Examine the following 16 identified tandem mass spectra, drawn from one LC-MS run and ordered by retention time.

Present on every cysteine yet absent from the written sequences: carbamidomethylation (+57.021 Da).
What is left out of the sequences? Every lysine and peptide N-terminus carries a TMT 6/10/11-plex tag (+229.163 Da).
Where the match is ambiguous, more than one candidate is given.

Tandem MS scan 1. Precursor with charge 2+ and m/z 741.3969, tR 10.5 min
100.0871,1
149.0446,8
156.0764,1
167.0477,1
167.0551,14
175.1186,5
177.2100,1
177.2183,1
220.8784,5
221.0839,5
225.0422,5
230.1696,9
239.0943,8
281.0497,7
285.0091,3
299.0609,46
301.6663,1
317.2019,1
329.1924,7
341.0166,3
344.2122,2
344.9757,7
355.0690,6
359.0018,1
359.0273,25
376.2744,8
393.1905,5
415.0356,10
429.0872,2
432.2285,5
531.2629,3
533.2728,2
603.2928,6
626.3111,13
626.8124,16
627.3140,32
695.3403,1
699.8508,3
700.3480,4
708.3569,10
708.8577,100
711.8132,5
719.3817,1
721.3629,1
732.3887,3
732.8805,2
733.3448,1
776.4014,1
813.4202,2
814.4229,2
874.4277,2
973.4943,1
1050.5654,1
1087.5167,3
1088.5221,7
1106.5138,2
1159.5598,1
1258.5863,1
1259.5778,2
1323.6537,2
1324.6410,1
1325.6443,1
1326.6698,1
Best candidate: SDTATATNDK
Match confidence: very likely, 90%
Formula: C55[13C]8H106N14[15N]2O24; Intensity explained: 8%; Bonds covered: 5 of 9; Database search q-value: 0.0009; Measured neutral mass: 1480.779 Da
Explained peaks: 376.2744 (y1), 1050.5654 (y8), 317.2019 (b1), 432.2285 (b2), 533.2728 (b3), 776.4014 (b6), 1106.5138 (b9), 732.3887 (p-H2O(2+)), 732.8805 (p-NH3(2+)), 230.1696 (cleaved tag)

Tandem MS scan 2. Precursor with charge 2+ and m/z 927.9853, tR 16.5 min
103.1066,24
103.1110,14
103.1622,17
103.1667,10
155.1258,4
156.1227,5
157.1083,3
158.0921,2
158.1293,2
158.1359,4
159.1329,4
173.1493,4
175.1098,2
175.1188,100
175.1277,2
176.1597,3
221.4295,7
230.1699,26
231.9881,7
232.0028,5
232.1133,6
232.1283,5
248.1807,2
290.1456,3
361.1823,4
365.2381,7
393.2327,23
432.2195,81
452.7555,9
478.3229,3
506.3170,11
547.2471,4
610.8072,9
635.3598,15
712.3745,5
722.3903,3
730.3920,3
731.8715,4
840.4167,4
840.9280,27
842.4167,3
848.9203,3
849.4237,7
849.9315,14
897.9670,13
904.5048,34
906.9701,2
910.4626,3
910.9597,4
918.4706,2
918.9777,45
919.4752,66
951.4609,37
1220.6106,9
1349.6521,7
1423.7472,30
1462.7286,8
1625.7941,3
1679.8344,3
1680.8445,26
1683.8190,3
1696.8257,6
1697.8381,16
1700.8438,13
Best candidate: YIESNDKDAADR
Match confidence: near certain, 99%
Formula: C73[13C]8H129N19[15N]2O28; Intensity explained: 72%; Bonds covered: 10 of 11; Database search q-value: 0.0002; Measured neutral mass: 1853.956 Da
Explained peaks: 175.1188 (y1), 290.1456 (y2), 361.1823 (y3), 432.2195 (y4), 547.2471 (y5), 904.5048 (y6), 452.7555 (y6(2+)), 1220.6106 (y9), 610.8072 (y9(2+)), 1349.6521 (y10), 1462.7286 (y11), 731.8715 (y11(2+)), 393.2327 (b1), 506.3170 (b2), 635.3598 (b3), 722.3903 (b4), 951.4609 (b6), 1423.7472 (b8), 712.3745 (b8(2+)), 1680.8445 (b11), 840.9280 (b11(2+)), 157.1083 (y1-H2O), 158.0921 (y1-NH3), 365.2381 (a1), 478.3229 (a2), 918.9777 (p-H2O(2+)), 919.4752 (p-NH3(2+)), 230.1699 (cleaved tag)

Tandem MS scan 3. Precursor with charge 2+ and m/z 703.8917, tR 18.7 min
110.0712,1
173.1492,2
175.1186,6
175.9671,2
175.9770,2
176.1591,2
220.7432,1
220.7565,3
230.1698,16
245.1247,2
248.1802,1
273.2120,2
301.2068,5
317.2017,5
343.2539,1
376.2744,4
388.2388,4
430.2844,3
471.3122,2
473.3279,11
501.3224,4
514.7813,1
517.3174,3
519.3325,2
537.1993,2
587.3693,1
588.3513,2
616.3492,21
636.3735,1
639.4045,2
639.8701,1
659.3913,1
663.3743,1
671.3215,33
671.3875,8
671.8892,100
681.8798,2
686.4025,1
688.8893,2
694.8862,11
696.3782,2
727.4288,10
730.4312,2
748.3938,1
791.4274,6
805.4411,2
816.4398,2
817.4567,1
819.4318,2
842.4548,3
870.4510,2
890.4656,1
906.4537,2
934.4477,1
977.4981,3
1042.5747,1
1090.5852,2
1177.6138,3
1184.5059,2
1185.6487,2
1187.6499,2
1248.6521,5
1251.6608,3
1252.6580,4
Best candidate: SLSAAASQTVSR
Match confidence: very likely, 90%
Formula: C55[13C]4H104N17[15N]O21; Intensity explained: 18%; Bonds covered: 8 of 11; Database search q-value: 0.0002; Measured neutral mass: 1405.769 Da
Explained peaks: 175.1186 (y1), 748.3938 (y7), 819.4318 (y8), 890.4656 (y9), 977.4981 (y10), 1090.5852 (y11), 317.2017 (b1), 430.2844 (b2), 517.3174 (b3), 588.3513 (b4), 659.3913 (b5), 730.4312 (b6), 817.4567 (b7), 245.1247 (y2-NH3), 694.8862 (p-H2O(2+)), 230.1698 (cleaved tag)

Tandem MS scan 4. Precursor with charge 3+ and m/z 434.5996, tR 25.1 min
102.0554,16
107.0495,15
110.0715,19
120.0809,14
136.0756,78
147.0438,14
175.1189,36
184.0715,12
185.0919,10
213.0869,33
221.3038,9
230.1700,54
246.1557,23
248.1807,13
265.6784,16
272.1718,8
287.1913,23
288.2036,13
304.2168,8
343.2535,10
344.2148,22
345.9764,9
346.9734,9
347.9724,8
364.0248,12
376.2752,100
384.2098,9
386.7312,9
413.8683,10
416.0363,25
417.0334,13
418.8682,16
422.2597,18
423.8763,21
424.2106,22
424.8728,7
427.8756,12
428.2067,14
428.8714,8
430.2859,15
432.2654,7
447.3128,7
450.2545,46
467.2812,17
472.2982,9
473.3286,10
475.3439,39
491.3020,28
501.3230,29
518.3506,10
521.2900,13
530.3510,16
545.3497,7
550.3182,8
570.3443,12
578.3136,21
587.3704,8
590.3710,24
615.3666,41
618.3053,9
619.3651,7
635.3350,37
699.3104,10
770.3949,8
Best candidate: LSANPDVK
Match confidence: near certain, 99%
Formula: C52[13C]8H102N12[15N]2O17; Intensity explained: 29%; Bonds covered: 7 of 7; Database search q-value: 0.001; Measured neutral mass: 1300.777 Da
Explained peaks: 376.2752 (y1), 475.3439 (y2), 590.3710 (y3), 344.2148 (y4(2+)), 343.2535 (b1), 430.2859 (b2), 501.3230 (b3), 615.3666 (b4), 473.3286 (a3), 587.3704 (a4), 230.1700 (cleaved tag)

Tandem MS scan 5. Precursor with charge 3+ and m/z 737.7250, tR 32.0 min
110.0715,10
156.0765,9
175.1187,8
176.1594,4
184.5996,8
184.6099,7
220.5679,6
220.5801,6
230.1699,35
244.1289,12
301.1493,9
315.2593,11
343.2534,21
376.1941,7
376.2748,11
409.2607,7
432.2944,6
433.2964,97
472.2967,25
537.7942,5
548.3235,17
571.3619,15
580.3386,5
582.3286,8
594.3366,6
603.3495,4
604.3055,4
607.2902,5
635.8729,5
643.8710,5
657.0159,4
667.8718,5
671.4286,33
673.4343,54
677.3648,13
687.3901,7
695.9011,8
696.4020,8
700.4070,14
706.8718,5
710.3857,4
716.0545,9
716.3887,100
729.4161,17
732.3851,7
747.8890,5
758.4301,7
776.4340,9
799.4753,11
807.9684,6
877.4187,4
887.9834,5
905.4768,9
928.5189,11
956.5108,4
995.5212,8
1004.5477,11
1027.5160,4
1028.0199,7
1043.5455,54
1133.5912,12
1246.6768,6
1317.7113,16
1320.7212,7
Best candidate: KTEAM(ox)GLECLVESNR
Match confidence: very likely, 90%
Formula: C86[13C]8H161N23[15N]2O31S2; Intensity explained: 23%; Bonds covered: 7 of 14; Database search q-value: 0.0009; Measured neutral mass: 2210.153 Da
Explained peaks: 175.1187 (y1), 376.1941 (y3), 604.3055 (y5), 877.4187 (y7), 409.2607 (b3(2+)), 603.3495 (b7(2+)), 667.8718 (b8(2+)), 747.8890 (b9(2+)), 1317.7113 (b8-NH3), 716.3887 (p-CH4SO(3+)), 230.1699 (cleaved tag)

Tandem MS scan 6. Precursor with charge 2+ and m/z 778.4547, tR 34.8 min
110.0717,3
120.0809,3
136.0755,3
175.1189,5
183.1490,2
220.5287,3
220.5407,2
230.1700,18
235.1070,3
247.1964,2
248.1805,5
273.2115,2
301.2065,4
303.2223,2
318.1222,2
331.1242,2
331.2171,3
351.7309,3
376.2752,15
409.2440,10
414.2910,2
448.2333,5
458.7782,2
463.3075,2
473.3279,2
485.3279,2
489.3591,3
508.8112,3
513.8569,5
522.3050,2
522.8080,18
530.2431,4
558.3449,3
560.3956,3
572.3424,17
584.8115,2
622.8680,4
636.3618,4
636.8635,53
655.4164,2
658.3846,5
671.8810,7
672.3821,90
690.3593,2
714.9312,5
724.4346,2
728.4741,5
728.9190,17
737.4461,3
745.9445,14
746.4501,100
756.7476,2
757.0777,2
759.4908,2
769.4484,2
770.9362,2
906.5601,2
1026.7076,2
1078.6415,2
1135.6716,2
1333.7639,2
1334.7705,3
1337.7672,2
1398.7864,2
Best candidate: TM(ox)ATFAQALK
Match confidence: very likely, 90%
Formula: C64[13C]8H120N14[15N]2O19S; Intensity explained: 31%; Bonds covered: 7 of 9; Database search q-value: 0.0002; Measured neutral mass: 1554.895 Da
Explained peaks: 376.2752 (y1), 489.3591 (y2), 560.3956 (y3), 759.4908 (y5), 906.5601 (y6), 1078.6415 (y8), 331.2171 (b1), 303.2223 (a1), 746.4501 (p-CH4SO(2+)), 769.4484 (p-H2O(2+)), 120.0809 (F immonium), 230.1700 (cleaved tag)

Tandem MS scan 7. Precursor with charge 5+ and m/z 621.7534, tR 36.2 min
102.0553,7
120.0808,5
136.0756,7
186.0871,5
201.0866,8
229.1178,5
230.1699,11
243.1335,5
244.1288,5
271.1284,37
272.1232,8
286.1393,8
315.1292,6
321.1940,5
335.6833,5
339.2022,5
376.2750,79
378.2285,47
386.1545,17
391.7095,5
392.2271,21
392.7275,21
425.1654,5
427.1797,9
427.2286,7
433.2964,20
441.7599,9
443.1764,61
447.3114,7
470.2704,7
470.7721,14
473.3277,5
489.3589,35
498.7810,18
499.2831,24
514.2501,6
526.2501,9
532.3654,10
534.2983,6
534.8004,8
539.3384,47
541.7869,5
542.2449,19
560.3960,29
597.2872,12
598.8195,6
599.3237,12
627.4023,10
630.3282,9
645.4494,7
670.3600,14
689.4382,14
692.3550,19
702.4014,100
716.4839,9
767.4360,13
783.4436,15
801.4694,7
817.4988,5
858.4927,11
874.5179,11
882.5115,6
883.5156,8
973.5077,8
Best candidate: NFSNLPGEKPLLVQCHGQPGPK
Match confidence: very likely, 90%
Formula: C131[13C]12H229N34[15N]3O37S; Intensity explained: 15%; Bonds covered: 5 of 21; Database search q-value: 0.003; Measured neutral mass: 3103.731 Da
Explained peaks: 376.2750 (y1), 473.3277 (y2), 627.4023 (y4), 767.4360 (y17(3+)), 692.3550 (b4), 102.0553 (E immonium), 120.0808 (F immonium), 230.1699 (cleaved tag)

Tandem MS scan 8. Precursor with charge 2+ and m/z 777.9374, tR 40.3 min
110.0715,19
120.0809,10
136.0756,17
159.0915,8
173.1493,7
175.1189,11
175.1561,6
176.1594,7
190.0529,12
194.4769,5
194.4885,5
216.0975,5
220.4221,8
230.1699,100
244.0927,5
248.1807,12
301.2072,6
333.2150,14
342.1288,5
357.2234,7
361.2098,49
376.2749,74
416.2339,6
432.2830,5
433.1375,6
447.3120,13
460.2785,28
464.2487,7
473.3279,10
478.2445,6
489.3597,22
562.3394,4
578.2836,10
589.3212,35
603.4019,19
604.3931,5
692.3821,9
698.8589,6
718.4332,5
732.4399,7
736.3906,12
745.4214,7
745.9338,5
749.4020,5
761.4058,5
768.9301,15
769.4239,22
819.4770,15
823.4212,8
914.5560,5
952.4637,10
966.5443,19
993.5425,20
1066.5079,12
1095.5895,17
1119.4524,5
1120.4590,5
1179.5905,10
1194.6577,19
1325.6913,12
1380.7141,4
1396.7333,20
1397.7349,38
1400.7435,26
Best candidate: MVEFSENLK
Match confidence: near certain, 99%
Formula: C64[13C]8H117N13[15N]2O20S; Intensity explained: 58%; Bonds covered: 8 of 8; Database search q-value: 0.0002; Measured neutral mass: 1553.860 Da
Explained peaks: 376.2749 (y1), 489.3597 (y2), 603.4019 (y3), 732.4399 (y4), 819.4770 (y5), 966.5443 (y6), 1095.5895 (y7), 1194.6577 (y8), 361.2098 (b1), 460.2785 (b2), 589.3212 (b3), 736.3906 (b4), 823.4212 (b5), 952.4637 (b6), 1066.5079 (b7), 1179.5905 (b8), 333.2150 (a1), 432.2830 (a2), 768.9301 (p-H2O(2+)), 769.4239 (p-NH3(2+)), 216.0975 (internal EN-CO), 244.0927 (internal EN), 120.0809 (F immonium), 230.1699 (cleaved tag)

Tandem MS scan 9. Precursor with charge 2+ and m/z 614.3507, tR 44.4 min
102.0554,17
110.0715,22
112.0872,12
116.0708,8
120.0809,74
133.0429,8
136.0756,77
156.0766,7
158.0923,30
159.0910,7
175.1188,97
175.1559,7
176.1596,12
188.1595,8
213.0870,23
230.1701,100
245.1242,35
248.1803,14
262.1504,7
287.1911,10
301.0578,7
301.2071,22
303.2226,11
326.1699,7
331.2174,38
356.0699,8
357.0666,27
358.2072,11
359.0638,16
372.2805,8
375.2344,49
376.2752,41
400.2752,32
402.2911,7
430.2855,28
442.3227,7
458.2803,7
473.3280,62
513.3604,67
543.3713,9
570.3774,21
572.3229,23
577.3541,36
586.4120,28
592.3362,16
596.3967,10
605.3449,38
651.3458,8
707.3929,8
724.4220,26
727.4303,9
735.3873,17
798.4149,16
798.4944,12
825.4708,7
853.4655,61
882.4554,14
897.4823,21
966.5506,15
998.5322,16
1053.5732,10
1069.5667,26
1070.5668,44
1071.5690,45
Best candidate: TVFFELSR
Match confidence: near certain, 99%
Formula: C55[13C]4H91N12[15N]O15; Intensity explained: 48%; Bonds covered: 7 of 7; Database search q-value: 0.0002; Measured neutral mass: 1226.687 Da
Explained peaks: 175.1188 (y1), 262.1504 (y2), 375.2344 (y3), 651.3458 (y5), 798.4149 (y6), 897.4823 (y7), 331.2174 (b1), 430.2855 (b2), 577.3541 (b3), 724.4220 (b4), 853.4655 (b5), 966.5506 (b6), 1053.5732 (b7), 158.0923 (y1-NH3), 245.1242 (y2-NH3), 358.2072 (y3-NH3), 303.2226 (a1), 402.2911 (a2), 825.4708 (a5), 605.3449 (p-H2O(2+)), 102.0554 (E immonium), 112.0872 (R-NH3 immonium), 120.0809 (F immonium), 230.1701 (cleaved tag)

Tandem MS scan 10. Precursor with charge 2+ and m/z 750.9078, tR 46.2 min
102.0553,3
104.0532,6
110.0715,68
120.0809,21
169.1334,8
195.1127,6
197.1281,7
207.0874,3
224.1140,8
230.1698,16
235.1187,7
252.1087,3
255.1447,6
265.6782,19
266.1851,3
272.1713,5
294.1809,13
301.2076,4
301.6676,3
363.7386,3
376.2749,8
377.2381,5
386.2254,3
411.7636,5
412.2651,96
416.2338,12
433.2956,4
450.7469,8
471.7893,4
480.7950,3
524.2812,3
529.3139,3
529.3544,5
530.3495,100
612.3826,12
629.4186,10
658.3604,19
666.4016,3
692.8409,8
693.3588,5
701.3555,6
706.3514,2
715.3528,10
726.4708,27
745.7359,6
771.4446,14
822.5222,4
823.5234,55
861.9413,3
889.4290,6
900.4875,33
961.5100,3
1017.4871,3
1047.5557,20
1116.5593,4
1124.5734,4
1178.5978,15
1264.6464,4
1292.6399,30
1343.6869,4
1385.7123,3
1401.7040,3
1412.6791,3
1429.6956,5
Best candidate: FYFSDQVIPR
Match confidence: very likely, 90%
Formula: C69[13C]4H106N15[15N]O18; Intensity explained: 11%; Bonds covered: 6 of 9; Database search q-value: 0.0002; Measured neutral mass: 1499.801 Da
Explained peaks: 272.1713 (y2), 612.3826 (y5), 961.5100 (y8), 1124.5734 (y9), 377.2381 (b1), 889.4290 (b5), 1017.4871 (b6), 1116.5593 (b7), 255.1447 (y2-NH3), 120.0809 (F immonium), 230.1698 (cleaved tag)

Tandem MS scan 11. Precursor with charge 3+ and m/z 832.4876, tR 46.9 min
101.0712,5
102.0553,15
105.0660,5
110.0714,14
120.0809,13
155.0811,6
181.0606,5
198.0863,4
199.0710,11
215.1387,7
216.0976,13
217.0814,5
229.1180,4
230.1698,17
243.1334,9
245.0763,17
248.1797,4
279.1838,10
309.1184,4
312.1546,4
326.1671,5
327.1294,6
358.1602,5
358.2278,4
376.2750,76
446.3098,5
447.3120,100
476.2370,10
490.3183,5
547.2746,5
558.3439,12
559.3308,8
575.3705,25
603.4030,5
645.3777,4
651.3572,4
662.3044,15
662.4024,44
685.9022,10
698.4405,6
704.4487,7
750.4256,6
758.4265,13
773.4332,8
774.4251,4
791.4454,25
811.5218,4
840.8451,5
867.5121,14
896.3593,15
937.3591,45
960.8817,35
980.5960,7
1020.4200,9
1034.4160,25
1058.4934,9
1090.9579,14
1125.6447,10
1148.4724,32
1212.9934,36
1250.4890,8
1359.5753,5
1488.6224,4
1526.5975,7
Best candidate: QVAGLLEGGAPGVHLYTLNK
Match confidence: near certain, 99%
Formula: C108[13C]8H189N27[15N]2O31; Intensity explained: 25%; Bonds covered: 11 of 19; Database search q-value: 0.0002; Measured neutral mass: 2494.441 Da
Explained peaks: 376.2750 (y1), 490.3183 (y2), 603.4030 (y3), 704.4487 (y4), 867.5121 (y5), 980.5960 (y6), 559.3308 (y7(2+)), 685.9022 (y10(2+)), 358.2278 (b1), 698.4405 (b5), 811.5218 (b6), 1125.6447 (b10), 758.4265 (b14(2+)), 101.0712 (Q immonium), 102.0553 (E immonium), 110.0714 (H immonium), 230.1698 (cleaved tag)
Likely interfering peptide: MDADCDPTDFEHQEFLDEIESQAK (4+), giving 447.3120 (y2), 476.2370 (b2), 547.2746 (b3), 575.3705 (y3), 662.3044 (b4), 662.4024 (y4), 791.4454 (y5), 937.3591 (b6), 1034.4160 (b7), 1250.4890 (b9), 1526.5975 (b11)

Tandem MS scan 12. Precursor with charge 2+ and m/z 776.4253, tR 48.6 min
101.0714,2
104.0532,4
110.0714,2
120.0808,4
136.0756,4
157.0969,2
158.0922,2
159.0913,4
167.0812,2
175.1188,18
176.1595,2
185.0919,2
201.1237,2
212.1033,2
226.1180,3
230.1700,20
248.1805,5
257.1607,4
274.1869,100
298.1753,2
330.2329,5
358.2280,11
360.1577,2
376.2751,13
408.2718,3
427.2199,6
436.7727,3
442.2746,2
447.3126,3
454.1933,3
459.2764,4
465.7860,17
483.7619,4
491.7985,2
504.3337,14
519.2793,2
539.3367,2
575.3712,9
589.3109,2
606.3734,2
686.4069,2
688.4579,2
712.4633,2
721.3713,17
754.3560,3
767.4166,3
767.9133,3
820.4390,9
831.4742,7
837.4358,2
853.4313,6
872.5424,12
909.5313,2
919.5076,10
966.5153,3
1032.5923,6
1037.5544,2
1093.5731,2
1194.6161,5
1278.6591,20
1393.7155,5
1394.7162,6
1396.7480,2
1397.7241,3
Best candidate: QTFDVVLMDVR
Match confidence: near certain, 99%
Formula: C66[13C]4H115N16[15N]O20S; Intensity explained: 60%; Bonds covered: 8 of 10; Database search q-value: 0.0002; Measured neutral mass: 1550.836 Da
Explained peaks: 175.1188 (y1), 274.1869 (y2), 831.4742 (y7), 1093.5731 (y9), 1194.6161 (y10), 358.2280 (b1), 459.2764 (b2), 721.3713 (b4), 820.4390 (b5), 919.5076 (b6), 1032.5923 (b7), 1278.6591 (b9), 158.0922 (y1-NH3), 257.1607 (y2-NH3), 330.2329 (a1), 767.4166 (p-H2O(2+)), 767.9133 (p-NH3(2+)), 360.1577 (internal LMD), 101.0714 (Q immonium), 104.0532 (M immonium), 120.0808 (F immonium), 230.1700 (cleaved tag)

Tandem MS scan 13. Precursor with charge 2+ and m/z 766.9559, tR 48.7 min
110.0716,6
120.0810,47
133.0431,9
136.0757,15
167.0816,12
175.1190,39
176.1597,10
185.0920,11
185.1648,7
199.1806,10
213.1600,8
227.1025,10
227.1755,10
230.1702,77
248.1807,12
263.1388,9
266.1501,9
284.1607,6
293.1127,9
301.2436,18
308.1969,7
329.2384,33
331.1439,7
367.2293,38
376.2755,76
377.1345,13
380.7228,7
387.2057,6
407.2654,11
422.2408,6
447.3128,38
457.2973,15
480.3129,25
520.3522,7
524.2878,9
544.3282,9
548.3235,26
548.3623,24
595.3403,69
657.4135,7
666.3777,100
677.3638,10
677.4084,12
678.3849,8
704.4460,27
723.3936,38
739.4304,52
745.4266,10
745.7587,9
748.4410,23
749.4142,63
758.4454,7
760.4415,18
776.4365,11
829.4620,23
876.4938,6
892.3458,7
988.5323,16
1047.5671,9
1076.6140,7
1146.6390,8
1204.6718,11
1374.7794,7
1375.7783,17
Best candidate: VQSIGDFAVIVR
Match confidence: near certain, 99%
Formula: C67[13C]4H118N17[15N]O19; Intensity explained: 27%; Bonds covered: 8 of 11; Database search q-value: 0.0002; Measured neutral mass: 1531.897 Da
Explained peaks: 175.1190 (y1), 704.4460 (y6), 876.4938 (y8), 1076.6140 (y10), 1204.6718 (y11), 329.2384 (b1), 457.2973 (b2), 544.3282 (b3), 657.4135 (b4), 829.4620 (b6), 1047.5671 (b8), 1146.6390 (b9), 301.2436 (a1), 758.4454 (p-NH3(2+)), 120.0810 (F immonium), 230.1702 (cleaved tag)

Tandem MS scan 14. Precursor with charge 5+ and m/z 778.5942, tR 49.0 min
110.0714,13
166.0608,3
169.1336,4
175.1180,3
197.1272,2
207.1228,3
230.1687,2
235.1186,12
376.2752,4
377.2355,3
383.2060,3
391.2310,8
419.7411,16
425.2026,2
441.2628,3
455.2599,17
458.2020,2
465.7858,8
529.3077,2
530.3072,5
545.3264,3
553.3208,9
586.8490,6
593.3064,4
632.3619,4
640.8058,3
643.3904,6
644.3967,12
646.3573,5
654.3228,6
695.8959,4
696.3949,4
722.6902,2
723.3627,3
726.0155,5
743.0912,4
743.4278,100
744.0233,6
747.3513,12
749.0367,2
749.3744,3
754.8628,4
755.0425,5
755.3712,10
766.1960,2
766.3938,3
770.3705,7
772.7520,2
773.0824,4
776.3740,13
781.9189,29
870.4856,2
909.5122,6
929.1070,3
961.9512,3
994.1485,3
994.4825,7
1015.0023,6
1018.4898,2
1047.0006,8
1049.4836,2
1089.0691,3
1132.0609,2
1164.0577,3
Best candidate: FPAVHGAPVWVGDPHGLGIEDLDRPDFGDAVTM(ox)R
Match confidence: near certain, 99%
Formula: C172[13C]4H263N46[15N]O51S; Intensity explained: 55%; Bonds covered: 18 of 33; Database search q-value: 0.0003; Measured neutral mass: 3887.935 Da
Explained peaks: 175.1180 (y1), 593.3064 (y5), 640.8058 (y11(2+)), 754.8628 (y13(2+)), 961.9512 (y17(2+)), 1018.4898 (y18(2+)), 1047.0006 (y19(2+)), 744.0233 (y20(3+)), 1164.0577 (y21(2+)), 776.3740 (y21(3+)), 994.1485 (y27(3+)), 377.2355 (b1), 545.3264 (b3), 644.3967 (b4), 391.2310 (b5(2+)), 419.7411 (b6(2+)), 909.5122 (b7), 455.2599 (b7(2+)), 553.3208 (b9(2+)), 646.3573 (b10(2+)), 695.8959 (b11(2+)), 781.9189 (b13(2+)), 529.3077 (y5-CH4SO), 747.3513 (y7-H2O), 1015.0023 (y19-CH4SO(2+)), 1132.0609 (y21-CH4SO(2+)), 169.1336 (internal PV-CO), 197.1272 (internal PV), 207.1228 (internal PH-CO), 235.1186 (internal PH), 383.2060 (internal PVW), 458.2020 (internal WVGD), 654.3228 (internal PVWVGD), 110.0714 (H immonium), 230.1687 (cleaved tag), 696.3949 (b11(2+)+i), 994.4825 (y27(3+)+i)

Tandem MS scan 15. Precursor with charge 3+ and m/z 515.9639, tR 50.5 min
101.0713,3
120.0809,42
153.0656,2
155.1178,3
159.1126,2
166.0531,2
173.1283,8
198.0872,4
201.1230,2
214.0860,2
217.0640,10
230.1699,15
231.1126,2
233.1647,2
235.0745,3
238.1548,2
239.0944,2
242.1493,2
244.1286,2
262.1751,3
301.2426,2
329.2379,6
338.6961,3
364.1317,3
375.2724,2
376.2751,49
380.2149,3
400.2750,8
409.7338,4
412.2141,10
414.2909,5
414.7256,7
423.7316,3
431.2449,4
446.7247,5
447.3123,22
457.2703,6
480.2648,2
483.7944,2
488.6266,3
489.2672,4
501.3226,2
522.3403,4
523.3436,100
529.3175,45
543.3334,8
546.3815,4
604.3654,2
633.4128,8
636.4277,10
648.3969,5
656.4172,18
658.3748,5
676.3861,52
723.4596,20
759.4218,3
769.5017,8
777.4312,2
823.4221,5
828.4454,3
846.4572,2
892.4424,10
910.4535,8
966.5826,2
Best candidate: VAEFM(ox)SLFK
Match confidence: near certain, 99%
Formula: C67[13C]8H118N12[15N]2O18S; Intensity explained: 69%; Bonds covered: 8 of 8; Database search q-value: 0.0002; Measured neutral mass: 1544.870 Da
Explained peaks: 376.2751 (y1), 523.3436 (y2), 262.1751 (y2(2+)), 636.4277 (y3), 723.4596 (y4), 329.2379 (b1), 400.2750 (b2), 529.3175 (b3), 676.3861 (b4), 823.4221 (b5), 910.4535 (b6), 658.3748 (b4-H2O), 759.4218 (b5-CH4SO), 846.4572 (b6-CH4SO), 892.4424 (b6-H2O), 301.2426 (a1), 501.3226 (a3), 173.1283 (internal SL-CO), 201.1230 (internal SL), 217.0640 (internal M(ox)S-H2O), 235.0745 (internal M(ox)S), 120.0809 (F immonium), 230.1699 (cleaved tag)

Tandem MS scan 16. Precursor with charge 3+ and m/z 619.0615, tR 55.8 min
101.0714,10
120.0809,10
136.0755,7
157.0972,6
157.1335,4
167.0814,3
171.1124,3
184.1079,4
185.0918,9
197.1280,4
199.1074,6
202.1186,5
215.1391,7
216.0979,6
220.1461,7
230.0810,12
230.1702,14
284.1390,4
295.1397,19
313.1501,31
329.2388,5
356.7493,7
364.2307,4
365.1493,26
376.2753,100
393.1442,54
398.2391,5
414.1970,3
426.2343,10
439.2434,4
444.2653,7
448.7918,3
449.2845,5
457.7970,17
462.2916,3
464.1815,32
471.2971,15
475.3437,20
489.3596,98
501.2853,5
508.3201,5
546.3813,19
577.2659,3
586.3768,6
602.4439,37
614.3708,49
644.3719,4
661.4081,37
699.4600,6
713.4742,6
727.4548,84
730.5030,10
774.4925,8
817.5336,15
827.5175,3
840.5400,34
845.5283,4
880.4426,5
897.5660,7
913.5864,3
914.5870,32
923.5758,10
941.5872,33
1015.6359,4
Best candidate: VDGLIITPSQILK
Match confidence: near certain, 99%
Formula: C80[13C]8H153N17[15N]2O23; Intensity explained: 70%; Bonds covered: 12 of 12; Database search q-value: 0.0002; Measured neutral mass: 1854.163 Da
Explained peaks: 376.2753 (y1), 489.3596 (y2), 602.4439 (y3), 730.5030 (y4), 817.5336 (y5), 914.5870 (y6), 457.7970 (y6(2+)), 1015.6359 (y7), 508.3201 (y7(2+)), 329.2388 (b1), 444.2653 (b2), 501.2853 (b3), 614.3708 (b4), 727.4548 (b5), 840.5400 (b6), 941.5872 (b7), 713.4742 (y4-NH3), 897.5660 (y6-NH3), 448.7918 (y6-H2O(2+)), 449.2845 (y6-NH3(2+)), 923.5758 (b7-H2O), 586.3768 (a4), 699.4600 (a5), 913.5864 (a7), 157.0972 (internal PS-CO), 167.0814 (internal PS-H2O), 171.1124 (internal GL), 185.0918 (internal PS), 197.1280 (internal IT-H2O), 199.1074 (internal TP), 215.1391 (internal IT), 216.0979 (internal SQ), 295.1397 (internal PSQ-H2O), 313.1501 (internal PSQ), 414.1970 (internal TPSQ), 426.2343 (internal PSQI), 101.0714 (Q immonium), 230.1702 (cleaved tag)

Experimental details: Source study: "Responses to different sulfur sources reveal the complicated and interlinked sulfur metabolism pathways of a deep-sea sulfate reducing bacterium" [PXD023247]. This sample is of Oceanidesulfovibrio marinus origin. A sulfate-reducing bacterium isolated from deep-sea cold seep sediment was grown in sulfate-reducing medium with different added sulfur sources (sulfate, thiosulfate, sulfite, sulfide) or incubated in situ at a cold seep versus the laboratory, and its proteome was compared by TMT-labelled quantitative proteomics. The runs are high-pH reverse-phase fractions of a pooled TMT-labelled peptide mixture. Experimental condition: run type: fraction series; strain: CS1; material: cells. Proteins were subjected to digestion with trypsin. MS/MS on Q Exactive Plus, fragmentation by HCD.